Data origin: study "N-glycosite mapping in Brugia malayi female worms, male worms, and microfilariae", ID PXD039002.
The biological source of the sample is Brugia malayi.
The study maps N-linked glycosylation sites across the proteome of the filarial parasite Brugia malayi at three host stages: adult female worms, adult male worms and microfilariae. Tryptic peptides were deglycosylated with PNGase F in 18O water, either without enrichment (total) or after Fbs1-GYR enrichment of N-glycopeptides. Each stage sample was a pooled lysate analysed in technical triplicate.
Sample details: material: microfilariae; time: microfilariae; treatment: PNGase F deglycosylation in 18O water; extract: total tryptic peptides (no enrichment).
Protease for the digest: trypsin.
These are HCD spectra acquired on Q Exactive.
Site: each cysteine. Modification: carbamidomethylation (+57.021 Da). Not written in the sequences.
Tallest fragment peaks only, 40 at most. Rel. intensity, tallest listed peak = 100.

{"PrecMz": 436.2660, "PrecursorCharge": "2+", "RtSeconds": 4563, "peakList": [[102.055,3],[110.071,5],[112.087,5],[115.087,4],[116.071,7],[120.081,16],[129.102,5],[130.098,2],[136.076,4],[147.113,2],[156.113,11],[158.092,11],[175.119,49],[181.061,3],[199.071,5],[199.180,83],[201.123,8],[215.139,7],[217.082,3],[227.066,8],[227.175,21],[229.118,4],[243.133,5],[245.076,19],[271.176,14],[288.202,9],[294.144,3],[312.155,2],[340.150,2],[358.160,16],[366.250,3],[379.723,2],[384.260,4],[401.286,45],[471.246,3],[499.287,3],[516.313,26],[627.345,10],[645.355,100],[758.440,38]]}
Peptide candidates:
#1 LLEDLLR [35%]
#2 LLEDLIR [30%]
#3 ILEDLIR [30%]
Precursor neutral mass: 870.517 Da
Matched peaks (first sequence): imm. E 102.055, imm. R-NH3 112.087, y(1)-NH3 158.092, y(1) 175.119, a(2) 199.180, DL-CO internal 201.123, LE-CO internal 215.139, ED-CO internal 217.082, ED-H2O internal 227.066, b(2) 227.175, DL internal 229.118, LE internal 243.133, ED internal 245.076, y(2)-NH3 271.176, y(2) 288.202, LED-H2O internal 340.150, LED internal 358.160, y(6)²⁺ 379.723, y(3)-NH3 384.260, y(3) 401.286, b(4) 471.246, y(4)-NH3 499.287, y(4) 516.313, y(5)-H2O 627.345, y(5) 645.355, y(6) 758.440